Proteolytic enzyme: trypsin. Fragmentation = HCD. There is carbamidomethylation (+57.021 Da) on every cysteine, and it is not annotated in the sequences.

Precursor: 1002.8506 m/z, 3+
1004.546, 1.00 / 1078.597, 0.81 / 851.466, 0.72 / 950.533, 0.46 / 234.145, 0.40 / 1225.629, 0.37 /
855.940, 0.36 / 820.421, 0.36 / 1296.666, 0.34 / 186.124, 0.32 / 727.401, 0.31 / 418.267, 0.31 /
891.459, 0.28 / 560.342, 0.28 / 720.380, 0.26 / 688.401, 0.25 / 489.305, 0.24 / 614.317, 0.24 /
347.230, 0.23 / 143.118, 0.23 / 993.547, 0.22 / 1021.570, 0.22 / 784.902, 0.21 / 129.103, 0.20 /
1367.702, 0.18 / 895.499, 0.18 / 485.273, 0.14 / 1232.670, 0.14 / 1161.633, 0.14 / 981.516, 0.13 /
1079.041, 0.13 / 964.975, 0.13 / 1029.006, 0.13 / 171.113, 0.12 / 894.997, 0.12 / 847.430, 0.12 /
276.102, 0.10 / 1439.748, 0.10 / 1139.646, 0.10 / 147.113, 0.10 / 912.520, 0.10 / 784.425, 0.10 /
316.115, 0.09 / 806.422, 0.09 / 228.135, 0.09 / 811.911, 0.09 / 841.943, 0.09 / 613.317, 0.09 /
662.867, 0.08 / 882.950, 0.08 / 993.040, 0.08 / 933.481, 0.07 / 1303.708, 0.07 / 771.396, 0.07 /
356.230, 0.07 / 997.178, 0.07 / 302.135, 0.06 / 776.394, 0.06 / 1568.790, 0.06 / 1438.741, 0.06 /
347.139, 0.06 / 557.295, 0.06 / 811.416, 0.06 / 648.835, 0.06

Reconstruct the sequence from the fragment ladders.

The precursor's neutral mass is 3005.530 Da, given m/z 1002.8506 and charge 3+.

Reading the y ions from the C-terminus, with water plus a proton (19.018) as the start:
y1 147.113: +128.095 = K
y2 234.145: +87.032 = S
y3 347.230: +113.085 = L/I
y4 418.267: +71.037 = A
y5 489.305: +71.038 = A
y6 560.342: +71.037 = A
y7 688.401: +128.059 = Q
y8 851.466: +163.065 = Y
y9 950.533: +99.067 = V
y10 1021.570: +71.037 = A
y11 1078.597: +57.027 = G
y12 1225.629: +147.032 = M(+15.99)
y13 1296.666: +71.037 = A
y14 1367.702: +71.036 = A
y15 1438.741: +71.039 = A
The gap from the last y ion to the whole peptide (MH+) is 1567.80, which corresponds to residues not identified by this step

Starting from a proton (1.007), the b series reads from the N-terminus:
b2 171.113: +170.106 = a gap (could be A + V, or G + L/I, in either order)
b3 228.135: +57.022 = G
b4 356.230: +128.095 = K
b5 485.273: +129.043 = E
b6 614.317: +129.044 = E
b7 727.401: +113.084 = L/I
b8 784.425: +57.024 = G
b9 912.520: +128.095 = K
b11 1139.646: +227.126 = a gap (could be A + R, or L/I + N, or Q + V, in either order)
b? 1439.748: +300.102 = residues not identified by this step
b? 1568.790: +129.042 = E

Together the steps give <gap 170.106>GKEELGK<gap 227.126><gap 300.102>EAAAM(+15.99)GAVYQAAALSK, with each open stretch written as its mass. Each L may be isoleucine.

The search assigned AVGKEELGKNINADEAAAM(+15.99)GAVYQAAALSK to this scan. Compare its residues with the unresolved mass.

- AV: calculated 170.106, observed 170.106
- NI: calculated 227.127, observed 227.126
- NAD: calculated 300.107, observed 300.102
Total: 3005.513 Da calculated, 3005.530 Da from the precursor.

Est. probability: 0.99
Fragment matches: {"129.103": "y1-H2O+", "143.118": "a2+", "147.113": "y1+", "171.113": "b2+", "186.124": "internal-GK", "228.135": "b3+", "234.145": "y2+", "276.102": "internal-AM(+15.99)G", "316.115": "internal-ADE", "347.139": "internal-AAM(+15.99)G", "347.230": "y3+", "356.230": "b4+", "418.267": "y4+", "485.273": "b5+", "489.305": "y5+", "560.342": "y6+", "613.317": "y12++", "614.317": "b6+", "648.835": "y13++", "662.867": "b13++", "688.401": "y7+", "720.380": "b14++", "727.401": "b7+", "776.394": "b15-NH3++", "784.425": "b8+", "784.902": "b15++", "811.416": "b16-H2O++", "811.911": "b16-NH3++", "820.421": "b16++", "847.430": "b17-NH3++", "851.466": "y8+", "855.940": "b17++", "882.950": "b18-NH3++", "891.459": "b18++", "895.499": "b9-NH3+", "912.520": "b9+", "950.533": "y9+", "964.975": "b19++", "981.516": "prec-CH4SO+++", "997.178": "prec-NH3+++", "1004.546": "y10-NH3+", "1021.570": "y10+", "1029.006": "b21++", "1078.597": "y11+", "1139.646": "b11+", "1161.633": "y12-CH4SO+", "1225.629": "y12+", "1232.670": "y13-CH4SO+", "1296.666": "y13+", "1303.708": "y14-CH4SO+", "1367.702": "y14+", "1438.741": "y15+", "1439.748": "b14+", "1568.790": "b15+"}